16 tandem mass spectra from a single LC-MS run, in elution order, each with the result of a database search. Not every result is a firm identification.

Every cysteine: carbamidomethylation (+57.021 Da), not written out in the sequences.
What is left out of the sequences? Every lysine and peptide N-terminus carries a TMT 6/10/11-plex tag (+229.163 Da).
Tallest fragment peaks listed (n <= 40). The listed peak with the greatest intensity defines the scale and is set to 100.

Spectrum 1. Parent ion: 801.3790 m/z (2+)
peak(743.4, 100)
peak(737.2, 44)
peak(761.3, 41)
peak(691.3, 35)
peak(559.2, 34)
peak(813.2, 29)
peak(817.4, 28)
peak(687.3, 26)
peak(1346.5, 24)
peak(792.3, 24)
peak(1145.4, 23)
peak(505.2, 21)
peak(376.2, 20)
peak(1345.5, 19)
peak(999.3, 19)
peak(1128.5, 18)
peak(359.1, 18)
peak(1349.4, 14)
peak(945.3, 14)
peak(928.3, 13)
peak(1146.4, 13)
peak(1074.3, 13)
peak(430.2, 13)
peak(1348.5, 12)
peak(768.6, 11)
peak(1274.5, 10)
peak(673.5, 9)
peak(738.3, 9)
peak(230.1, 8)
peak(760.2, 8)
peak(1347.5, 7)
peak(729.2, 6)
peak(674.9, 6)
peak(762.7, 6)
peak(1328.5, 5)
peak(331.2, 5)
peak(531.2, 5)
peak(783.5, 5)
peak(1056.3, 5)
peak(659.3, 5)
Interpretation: EAEQGS(+79.97)GEEK
Match confidence: 0.99
Modifications: phosphorylation on S6 | Calculated mass: 1600.7387 Da | Share of listed intensity explained: 51%
Explained peaks:
331.2: a1
359.1: b1
376.2: y1
430.2: b2
505.2: y2
531.2: a3
559.2: b3
659.3: a4
687.3: b4
691.3: y4
760.2: y5-H3PO4
792.3: precursor-H2O 2+
813.2: b6-H3PO4
817.4: y6-H3PO4
945.3: y7-H3PO4
999.3: b8-H3PO4
1074.3: y8-H3PO4
1128.5: b9-H3PO4
1145.4: y9-H3PO4
1146.4: y9-H3PO4 M+1

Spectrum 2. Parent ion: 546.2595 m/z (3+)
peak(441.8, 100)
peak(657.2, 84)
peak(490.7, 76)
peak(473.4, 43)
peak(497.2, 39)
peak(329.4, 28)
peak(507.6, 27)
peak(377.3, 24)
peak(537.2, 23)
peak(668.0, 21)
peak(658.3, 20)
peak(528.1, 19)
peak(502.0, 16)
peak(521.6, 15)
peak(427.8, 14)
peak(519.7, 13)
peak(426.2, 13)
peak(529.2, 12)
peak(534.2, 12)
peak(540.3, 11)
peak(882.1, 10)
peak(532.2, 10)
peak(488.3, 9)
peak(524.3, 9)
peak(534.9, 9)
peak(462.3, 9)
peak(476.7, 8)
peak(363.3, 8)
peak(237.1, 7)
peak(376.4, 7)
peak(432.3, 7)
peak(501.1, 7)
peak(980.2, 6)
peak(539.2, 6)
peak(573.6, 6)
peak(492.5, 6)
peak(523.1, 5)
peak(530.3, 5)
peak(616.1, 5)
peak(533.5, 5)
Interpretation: SDS(+79.97)DHEPSPK
Match confidence: 0.70
Other contenders: S(+79.97)DSDHEPSPK, 0.30
Same sequence; the site is what is uncertain.
Explained peaks (first sequence):
237.1: y2 2+
329.4: y4 2+
376.4: y1
377.3: b5-H3PO4 2+
426.2: b5 2+
432.3: b2
441.8: b6-H3PO4 2+
462.3: y6 2+
473.4: y2
490.7: b6 2+
501.1: b3-H3PO4
519.7: y7 2+
534.2: b8-H3PO4 2+
539.2: b7 2+
540.3: precursor-H2O 3+
616.1: b4-H3PO4
657.2: y4
658.3: y4 M+1
980.2: b6

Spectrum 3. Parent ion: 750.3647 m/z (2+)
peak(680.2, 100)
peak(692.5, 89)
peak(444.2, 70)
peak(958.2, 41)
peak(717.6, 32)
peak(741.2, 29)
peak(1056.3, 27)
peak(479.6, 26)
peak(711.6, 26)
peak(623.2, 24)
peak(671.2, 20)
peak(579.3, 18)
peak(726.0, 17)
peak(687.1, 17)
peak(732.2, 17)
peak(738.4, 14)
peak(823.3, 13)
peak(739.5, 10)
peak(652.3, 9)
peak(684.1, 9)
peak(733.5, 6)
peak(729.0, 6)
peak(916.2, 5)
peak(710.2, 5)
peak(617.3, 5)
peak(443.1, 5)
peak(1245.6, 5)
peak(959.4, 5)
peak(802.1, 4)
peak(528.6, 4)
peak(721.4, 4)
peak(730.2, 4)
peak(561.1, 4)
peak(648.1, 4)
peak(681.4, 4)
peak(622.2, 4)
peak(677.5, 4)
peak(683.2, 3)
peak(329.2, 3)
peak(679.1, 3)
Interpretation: VDGPRS(+79.97)PSYGR
Match confidence: 0.85
Modifications: phosphorylation on S6 | Calculated mass: 1498.7132 Da | Share of listed intensity explained: 35%
Explained peaks:
329.2: b1
444.2: b2
479.6: y9-H3PO4 2+
528.6: y9 2+
561.1: y5-H2O
579.3: y5
648.1: y6-H3PO4
741.2: precursor-H2O 2+
823.3: b6-H3PO4
958.2: y9-H3PO4
959.4: y9-H3PO4 M+1
1056.3: y9

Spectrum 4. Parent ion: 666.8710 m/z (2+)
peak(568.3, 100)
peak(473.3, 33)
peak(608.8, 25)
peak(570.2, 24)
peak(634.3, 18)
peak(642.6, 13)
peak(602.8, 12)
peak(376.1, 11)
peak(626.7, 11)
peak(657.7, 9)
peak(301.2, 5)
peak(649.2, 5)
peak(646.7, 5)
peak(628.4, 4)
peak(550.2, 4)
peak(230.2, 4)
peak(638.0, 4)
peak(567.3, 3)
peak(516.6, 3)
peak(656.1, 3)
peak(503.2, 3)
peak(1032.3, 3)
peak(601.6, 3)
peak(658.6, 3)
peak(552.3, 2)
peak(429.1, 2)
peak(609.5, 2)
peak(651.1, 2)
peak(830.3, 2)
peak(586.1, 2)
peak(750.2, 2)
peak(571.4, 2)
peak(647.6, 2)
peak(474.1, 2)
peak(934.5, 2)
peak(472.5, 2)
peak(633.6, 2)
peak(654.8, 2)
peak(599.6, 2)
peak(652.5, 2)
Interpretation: APST(+79.97)PPPK
Match confidence: 0.85
Other contenders: APS(+79.97)TPPPK, 0.15
Same sequence; the site is what is uncertain.
Modifications: phosphorylation on T4 | Calculated mass: 1331.7256 Da | Share of listed intensity explained: 59%
Explained peaks (first sequence):
301.2: b1
376.1: y1
473.3: y2
474.1: y2 M+1
516.6: y7 2+
552.3: y3-H2O
568.3: b4-H3PO4
570.2: y3
571.4: y3 M+1
657.7: precursor-H2O 2+
830.3: y5-H2O
934.5: y7-H3PO4
1032.3: y7

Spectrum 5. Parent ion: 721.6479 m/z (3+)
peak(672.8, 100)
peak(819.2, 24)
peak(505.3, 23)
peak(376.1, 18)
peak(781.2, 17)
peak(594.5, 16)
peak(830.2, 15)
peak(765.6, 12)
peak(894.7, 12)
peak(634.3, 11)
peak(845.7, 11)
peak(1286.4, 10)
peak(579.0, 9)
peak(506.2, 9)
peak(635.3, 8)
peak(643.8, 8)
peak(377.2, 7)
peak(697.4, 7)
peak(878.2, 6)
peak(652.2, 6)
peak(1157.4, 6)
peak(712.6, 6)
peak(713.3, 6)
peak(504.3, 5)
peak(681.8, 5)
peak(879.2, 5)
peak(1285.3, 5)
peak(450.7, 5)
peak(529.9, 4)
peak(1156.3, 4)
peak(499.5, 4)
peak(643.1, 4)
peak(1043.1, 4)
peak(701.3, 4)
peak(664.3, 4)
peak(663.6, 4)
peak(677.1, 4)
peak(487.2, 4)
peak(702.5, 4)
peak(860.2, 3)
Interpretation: AS(+79.97)EDESDLEDEEEK
Match confidence: 0.70
Other contenders: ASEDES(+79.97)DLEDEEEK, 0.30
Same sequence; the site is what is uncertain.
Explained peaks (first sequence):
376.1: y1
487.2: y2-H2O
504.3: y6 2+
505.3: y2
506.2: y2 M+1
529.9: b8-H3PO4 2+
579.0: b8 2+
594.5: b9-H3PO4 2+
634.3: y3
765.6: b11 2+
781.2: b12-H3PO4 2+
830.2: b6-H3PO4 or b12 2+
845.7: b13-H3PO4 2+
878.2: y5
894.7: b13 2+
1043.1: b7
1156.3: b8
1285.3: b9

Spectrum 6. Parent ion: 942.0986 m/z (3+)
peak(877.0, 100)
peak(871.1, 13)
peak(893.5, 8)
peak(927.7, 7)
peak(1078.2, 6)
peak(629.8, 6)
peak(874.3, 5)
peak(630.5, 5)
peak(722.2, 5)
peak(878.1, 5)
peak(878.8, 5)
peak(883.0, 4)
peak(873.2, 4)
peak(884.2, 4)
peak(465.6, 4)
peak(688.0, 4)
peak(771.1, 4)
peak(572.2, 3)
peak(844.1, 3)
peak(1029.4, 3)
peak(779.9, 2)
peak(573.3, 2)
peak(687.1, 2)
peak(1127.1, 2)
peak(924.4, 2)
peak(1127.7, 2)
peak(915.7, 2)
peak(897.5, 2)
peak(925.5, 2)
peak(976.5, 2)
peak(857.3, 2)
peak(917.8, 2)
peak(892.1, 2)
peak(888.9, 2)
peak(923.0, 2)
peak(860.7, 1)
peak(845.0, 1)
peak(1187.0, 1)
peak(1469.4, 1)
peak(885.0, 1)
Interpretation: GAAEEADS(+79.97)EDS(+79.97)DAEEKPVK
Match confidence: 0.90
Modifications: phosphorylation on S8 and phosphorylation on S11 | Calculated mass: 2823.2709 Da | Share of listed intensity explained: 12%
Explained peaks:
572.2: y3
629.8: y7 2+
687.1: b5
771.1: y9 2+
844.1: y11-H3PO4 2+
873.2: b7
1078.2: b16-H3PO4 2+

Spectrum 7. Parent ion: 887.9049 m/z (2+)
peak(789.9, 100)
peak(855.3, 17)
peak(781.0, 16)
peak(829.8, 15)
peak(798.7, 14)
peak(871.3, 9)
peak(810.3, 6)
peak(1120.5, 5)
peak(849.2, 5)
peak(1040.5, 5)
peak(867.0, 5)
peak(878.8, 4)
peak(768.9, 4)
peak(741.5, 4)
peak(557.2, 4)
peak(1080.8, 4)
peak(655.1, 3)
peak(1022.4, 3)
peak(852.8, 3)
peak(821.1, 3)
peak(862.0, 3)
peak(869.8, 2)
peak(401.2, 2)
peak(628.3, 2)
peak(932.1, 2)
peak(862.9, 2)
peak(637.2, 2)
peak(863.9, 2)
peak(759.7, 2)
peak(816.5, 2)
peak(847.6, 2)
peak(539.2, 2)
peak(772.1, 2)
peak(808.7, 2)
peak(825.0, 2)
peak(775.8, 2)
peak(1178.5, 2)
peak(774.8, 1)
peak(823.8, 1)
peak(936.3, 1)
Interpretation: RLEIS(+79.97)PDSS(+79.97)PER
Match confidence: 0.75
Other contenders: RLEIS(+79.97)PDS(+79.97)SPER, 0.15
Same sequence; the site is what is uncertain.
Explained peaks (first sequence):
401.2: y3
557.2: y5-H3PO4
628.3: b3
655.1: y5
741.5: b4
810.3: b5-H3PO4
849.2: y7-H2O
878.8: precursor-H2O 2+
936.3: y8-H3PO4
1022.4: b7-H3PO4
1120.5: b7
1178.5: y10-H3PO4

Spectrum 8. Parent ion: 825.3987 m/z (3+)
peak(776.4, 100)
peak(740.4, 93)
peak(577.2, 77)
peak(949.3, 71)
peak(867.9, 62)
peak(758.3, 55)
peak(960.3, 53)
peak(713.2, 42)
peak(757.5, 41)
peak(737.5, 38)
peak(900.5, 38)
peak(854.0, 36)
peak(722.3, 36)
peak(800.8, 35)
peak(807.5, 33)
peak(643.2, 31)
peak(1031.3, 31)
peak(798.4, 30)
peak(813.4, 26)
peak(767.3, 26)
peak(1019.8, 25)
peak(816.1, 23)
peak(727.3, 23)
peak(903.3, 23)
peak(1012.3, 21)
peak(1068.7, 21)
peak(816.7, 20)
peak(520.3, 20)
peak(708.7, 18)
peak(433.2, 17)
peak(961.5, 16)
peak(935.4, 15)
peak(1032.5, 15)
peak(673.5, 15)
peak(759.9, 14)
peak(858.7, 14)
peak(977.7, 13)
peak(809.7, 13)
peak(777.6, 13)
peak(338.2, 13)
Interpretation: RSSCVSLGES(+79.97)AAGYYGSGK
Match confidence: 0.50
Other contenders: RSSCVS(+79.97)LGESAAGYYGSGK, 0.25; RS(+79.97)SCVSLGESAAGYYGSGK, 0.10; RSS(+79.97)CVSLGESAAGYYGSGK, 0.05
Same sequence; the site is what is uncertain.
Explained peaks (first sequence):
433.2: y2
520.3: y3
577.2: y4
673.5: b11-H3PO4 2+
708.7: b12-H3PO4 2+
722.3: b11 2+
737.5: b13-H3PO4 2+
740.4: y5
758.3: b12 2+
858.7: b14-H2O 2+
867.9: b14 2+
900.5: b15-H3PO4 2+
903.3: y6
949.3: b15 2+
960.3: y7
961.5: y7 M+1
977.7: b16 2+
1012.3: b17-H2O 2+
1031.3: y8
1032.5: y8 M+1

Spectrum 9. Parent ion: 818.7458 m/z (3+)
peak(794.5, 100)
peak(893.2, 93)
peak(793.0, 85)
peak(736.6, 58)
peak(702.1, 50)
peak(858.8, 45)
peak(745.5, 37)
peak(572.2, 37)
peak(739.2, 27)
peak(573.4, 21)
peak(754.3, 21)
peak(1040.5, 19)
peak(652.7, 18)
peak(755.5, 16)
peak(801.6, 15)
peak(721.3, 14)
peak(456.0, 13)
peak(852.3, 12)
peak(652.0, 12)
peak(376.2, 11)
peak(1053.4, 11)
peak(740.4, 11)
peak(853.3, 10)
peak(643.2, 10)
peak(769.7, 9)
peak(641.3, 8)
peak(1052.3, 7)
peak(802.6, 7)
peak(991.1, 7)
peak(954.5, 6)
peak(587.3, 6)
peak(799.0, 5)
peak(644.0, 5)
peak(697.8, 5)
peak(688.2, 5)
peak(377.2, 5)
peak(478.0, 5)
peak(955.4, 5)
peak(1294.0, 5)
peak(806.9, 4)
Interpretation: GHSDSSASESEVSLLS(+79.97)PVK
Match confidence: 0.90
Modifications: phosphorylation on S16 | Calculated mass: 2453.2093 Da | Share of listed intensity explained: 54%
Explained peaks:
376.2: y1
478.0: y7-H3PO4 2+
572.2: y3
641.3: y4-H3PO4
643.2: b11-H2O 2+
652.7: b11 2+
702.1: b12 2+
721.3: y4-H2O
739.2: y4
740.4: y4 M+1
745.5: b13 2+
754.3: y5-H3PO4
801.6: b14 2+
852.3: y5
858.8: b15 2+
893.2: b16-H3PO4 2+
954.5: y7-H3PO4
955.4: y7-H3PO4 M+1
991.1: b18-H3PO4 2+
1052.3: y7
1053.4: y8-H3PO4

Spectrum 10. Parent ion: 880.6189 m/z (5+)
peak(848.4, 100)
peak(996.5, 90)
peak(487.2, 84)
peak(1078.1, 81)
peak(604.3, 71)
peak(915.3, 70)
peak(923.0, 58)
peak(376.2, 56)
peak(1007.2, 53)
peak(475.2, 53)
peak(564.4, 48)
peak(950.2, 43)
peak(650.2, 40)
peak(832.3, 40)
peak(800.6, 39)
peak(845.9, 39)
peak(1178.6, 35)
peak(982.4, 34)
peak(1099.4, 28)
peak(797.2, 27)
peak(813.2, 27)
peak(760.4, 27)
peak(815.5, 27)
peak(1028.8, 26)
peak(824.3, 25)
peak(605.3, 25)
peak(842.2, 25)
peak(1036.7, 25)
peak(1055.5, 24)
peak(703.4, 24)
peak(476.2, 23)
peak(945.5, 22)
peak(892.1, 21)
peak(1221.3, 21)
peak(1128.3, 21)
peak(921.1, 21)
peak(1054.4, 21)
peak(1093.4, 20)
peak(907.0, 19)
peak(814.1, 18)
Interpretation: VQGEAVSNIQENTQT(+79.97)PTVQEESEEEEVDETGVEVK
Match confidence: 0.25
Other contenders: VQGEAVSNIQENTQTPTVQEES(+79.97)EEEEVDETGVEVK, 0.15; VQGEAVSNIQENTQTPTVQEESEEEEVDET(+79.97)GVEVK, 0.05; VQGEAVSNIQENTQTPT(+79.97)VQEESEEEEVDETGVEVK, 0.05
Same sequence; the site is what is uncertain.
Explained peaks (first sequence):
376.2: y1
475.2: y2
604.3: y3
605.3: y3 M+1
703.4: y4
760.4: y5
813.2: b6
814.1: b6 M+1
996.5: b8-H2O
1054.4: b18-H3PO4 2+ or b17 2+

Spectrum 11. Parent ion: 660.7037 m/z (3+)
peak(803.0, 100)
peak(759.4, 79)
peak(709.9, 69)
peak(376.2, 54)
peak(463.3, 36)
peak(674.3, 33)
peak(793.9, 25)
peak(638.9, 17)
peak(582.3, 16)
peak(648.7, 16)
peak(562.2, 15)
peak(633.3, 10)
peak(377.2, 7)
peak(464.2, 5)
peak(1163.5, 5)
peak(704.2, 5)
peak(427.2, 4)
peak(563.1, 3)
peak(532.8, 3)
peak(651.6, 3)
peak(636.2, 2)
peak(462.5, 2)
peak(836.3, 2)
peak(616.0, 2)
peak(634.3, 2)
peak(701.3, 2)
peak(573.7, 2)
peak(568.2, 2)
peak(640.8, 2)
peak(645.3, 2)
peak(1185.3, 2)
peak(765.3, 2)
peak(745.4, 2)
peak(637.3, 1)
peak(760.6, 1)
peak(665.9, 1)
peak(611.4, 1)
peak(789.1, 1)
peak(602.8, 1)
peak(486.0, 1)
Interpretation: ATS(+79.97)PVANGGVLAAVSK
Match confidence: 0.85
Other contenders: AT(+79.97)SPVANGGVLAAVSK, 0.10
Same sequence; the site is what is uncertain.
Modifications: phosphorylation on S3 | Calculated mass: 1979.0858 Da | Share of listed intensity explained: 93%
Explained peaks (first sequence):
376.2: y1
377.2: y1 M+1
463.3: y2
464.2: y2 M+1
532.8: b9 2+
562.2: y3
563.1: y3 M+1
568.2: b4-H3PO4
582.3: b10 2+
633.3: y4
634.3: y4 M+1
638.9: b11 2+
648.7: y12-H2O 2+
674.3: b12 2+
704.2: y5
709.9: b13 2+
759.4: b14 2+
793.9: b15-H2O 2+
803.0: b15 2+
836.3: b6
1163.5: b10

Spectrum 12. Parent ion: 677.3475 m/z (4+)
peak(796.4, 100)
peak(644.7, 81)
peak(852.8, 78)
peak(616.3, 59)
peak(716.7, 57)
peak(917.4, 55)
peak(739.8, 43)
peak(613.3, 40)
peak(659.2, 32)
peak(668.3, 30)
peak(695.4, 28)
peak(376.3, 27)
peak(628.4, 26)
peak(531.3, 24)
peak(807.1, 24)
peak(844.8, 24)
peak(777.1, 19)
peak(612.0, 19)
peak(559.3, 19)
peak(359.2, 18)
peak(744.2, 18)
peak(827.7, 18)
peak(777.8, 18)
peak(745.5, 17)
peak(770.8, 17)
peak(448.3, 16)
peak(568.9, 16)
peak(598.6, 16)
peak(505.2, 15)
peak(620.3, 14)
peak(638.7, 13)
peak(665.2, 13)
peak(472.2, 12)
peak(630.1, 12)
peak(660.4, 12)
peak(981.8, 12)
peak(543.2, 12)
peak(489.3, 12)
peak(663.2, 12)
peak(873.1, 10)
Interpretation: LDPAQS(+79.97)ASRENLLEEQGSIALR
Match confidence: 0.55
Other contenders: LDPAQSAS(+79.97)RENLLEEQGSIALR, 0.40
Same sequence; the site is what is uncertain.
Explained peaks (first sequence):
359.2: y3
472.2: y4
559.3: y5
616.3: y6
739.8: b11 2+
744.2: y7
796.4: b12 2+
852.8: b13 2+
917.4: b14 2+
981.8: b15 2+

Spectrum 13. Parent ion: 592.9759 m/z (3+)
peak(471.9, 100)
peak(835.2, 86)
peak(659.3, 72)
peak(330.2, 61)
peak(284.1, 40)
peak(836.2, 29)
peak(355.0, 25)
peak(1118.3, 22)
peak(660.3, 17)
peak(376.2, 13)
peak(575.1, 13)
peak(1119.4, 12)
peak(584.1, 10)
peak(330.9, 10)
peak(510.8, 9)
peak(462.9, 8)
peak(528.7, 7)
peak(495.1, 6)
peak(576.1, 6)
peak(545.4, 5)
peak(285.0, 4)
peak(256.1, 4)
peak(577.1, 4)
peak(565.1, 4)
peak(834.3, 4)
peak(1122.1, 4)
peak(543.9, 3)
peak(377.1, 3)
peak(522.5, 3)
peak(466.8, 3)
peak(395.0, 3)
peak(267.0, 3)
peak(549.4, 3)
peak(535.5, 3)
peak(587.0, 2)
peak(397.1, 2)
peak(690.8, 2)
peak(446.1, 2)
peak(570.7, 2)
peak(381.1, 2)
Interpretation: S(+79.97)PPPFPGEPWK
Match confidence: 0.99
Modifications: phosphorylation on S1 | Calculated mass: 1775.9054 Da | Share of listed intensity explained: 74%
Explained peaks:
330.2: y3 2+
376.2: y1
377.1: y1 M+1
397.1: b1
446.1: b7-H3PO4 2+
462.9: y6-H2O 2+
466.8: b6 2+
471.9: y6 2+
495.1: b7 2+
510.8: b8-H3PO4 2+
587.0: precursor-H2O 3+
659.3: y3
660.3: y3 M+1
690.8: y10 2+
834.3: b6-H3PO4
835.2: b5
836.2: b5 M+1
1118.3: b8
1119.4: b8 M+1

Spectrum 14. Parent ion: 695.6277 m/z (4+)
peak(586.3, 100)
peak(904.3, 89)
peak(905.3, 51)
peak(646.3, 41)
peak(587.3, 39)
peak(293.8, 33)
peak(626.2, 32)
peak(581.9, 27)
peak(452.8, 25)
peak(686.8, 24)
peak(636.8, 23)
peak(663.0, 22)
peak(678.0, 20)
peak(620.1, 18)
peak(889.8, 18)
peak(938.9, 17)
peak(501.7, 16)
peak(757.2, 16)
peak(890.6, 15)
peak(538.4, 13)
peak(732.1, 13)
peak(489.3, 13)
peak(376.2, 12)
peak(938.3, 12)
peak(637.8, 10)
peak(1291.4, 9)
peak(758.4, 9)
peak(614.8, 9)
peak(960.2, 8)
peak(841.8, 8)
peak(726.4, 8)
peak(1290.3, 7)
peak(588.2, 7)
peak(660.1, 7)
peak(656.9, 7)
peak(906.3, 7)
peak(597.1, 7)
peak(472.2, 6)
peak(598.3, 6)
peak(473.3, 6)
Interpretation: QIASQFPPPPT(+79.97)PPPVDSQPLK
Match confidence: 0.45
Other contenders: QIASQFPPPPTPPPVDS(+79.97)QPLK, 0.45
Same sequence; the site is what is uncertain.
Explained peaks (first sequence):
293.8: y3 2+
376.2: y1
452.8: b6 2+
472.2: y2-NH3
489.3: y2
586.3: y3
587.3: y3 M+1
598.3: b9 2+
757.2: b5
758.4: b5 M+1
841.8: y13 2+
889.8: y14 2+ or y15-H3PO4 2+
904.3: b6
905.3: b6 M+1
938.9: y15 2+

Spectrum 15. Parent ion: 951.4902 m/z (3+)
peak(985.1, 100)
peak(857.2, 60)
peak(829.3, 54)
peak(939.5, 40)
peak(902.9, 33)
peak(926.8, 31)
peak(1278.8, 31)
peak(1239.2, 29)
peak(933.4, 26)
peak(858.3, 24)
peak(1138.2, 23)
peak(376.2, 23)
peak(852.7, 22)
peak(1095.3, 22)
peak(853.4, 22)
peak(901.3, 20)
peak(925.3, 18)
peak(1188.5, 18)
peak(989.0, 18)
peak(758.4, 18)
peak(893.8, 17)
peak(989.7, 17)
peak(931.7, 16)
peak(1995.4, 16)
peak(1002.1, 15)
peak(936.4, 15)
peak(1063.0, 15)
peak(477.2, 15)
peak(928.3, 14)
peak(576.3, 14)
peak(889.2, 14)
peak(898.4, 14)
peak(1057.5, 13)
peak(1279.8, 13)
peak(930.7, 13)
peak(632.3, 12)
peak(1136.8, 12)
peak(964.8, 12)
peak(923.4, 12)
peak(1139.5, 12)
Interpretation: DNLGEAPMTPTEETS(+79.97)LPLAVTK
Match confidence: 0.55
Other contenders: DNLGEAPMT(+79.97)PTEETSLPLAVTK, 0.25
Same sequence; the site is what is uncertain.
Explained peaks (first sequence):
376.2: y1
477.2: y2
576.3: y3
758.4: b5
829.3: b6
857.2: y6
898.4: y14 2+ or a7
1057.5: b8
1188.5: b20 2+ or y20-H2O 2+
1239.2: b21 2+

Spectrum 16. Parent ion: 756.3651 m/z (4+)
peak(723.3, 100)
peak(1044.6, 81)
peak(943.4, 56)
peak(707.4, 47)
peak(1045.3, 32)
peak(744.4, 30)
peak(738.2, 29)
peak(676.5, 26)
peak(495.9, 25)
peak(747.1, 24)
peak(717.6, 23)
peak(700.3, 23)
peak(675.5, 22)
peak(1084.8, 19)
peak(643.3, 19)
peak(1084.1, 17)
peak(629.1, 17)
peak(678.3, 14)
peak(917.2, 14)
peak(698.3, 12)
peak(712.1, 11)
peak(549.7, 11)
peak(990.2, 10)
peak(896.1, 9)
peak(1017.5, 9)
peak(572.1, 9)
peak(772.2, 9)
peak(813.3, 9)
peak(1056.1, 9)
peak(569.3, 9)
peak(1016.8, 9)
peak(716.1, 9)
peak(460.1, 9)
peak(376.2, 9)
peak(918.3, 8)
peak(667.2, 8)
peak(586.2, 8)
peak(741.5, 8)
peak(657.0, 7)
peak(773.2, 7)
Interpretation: TPADTGFAFPDWAYKPESS(+79.97)PGSR
Match confidence: 0.65
Other contenders: TPADTGFAFPDWAYKPES(+79.97)SPGSR, 0.15; TPADTGFAFPDWAYKPESSPGS(+79.97)R, 0.10
Same sequence; the site is what is uncertain.
Explained peaks (first sequence):
675.5: b11 2+
744.4: y11 2+
896.1: y8
943.4: y14 2+
1016.8: y15 2+

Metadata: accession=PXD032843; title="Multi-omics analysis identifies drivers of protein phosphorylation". In terms of species, the sample is from Mus musculus. Conditions of this sample: strain: Collaborative Cross strains (mixed in multiplex); material: liver; treatment: fasted 6 hours; extract: Fe-NTA phosphopeptide enrichment; multiplexed samples: male and female mice of 58 Collaborative Cross strains plus pooled reference. The protease here was trypsin. Method used for fragmentation: CID. The fragment scans are low resolution (about ±0.5 m/z).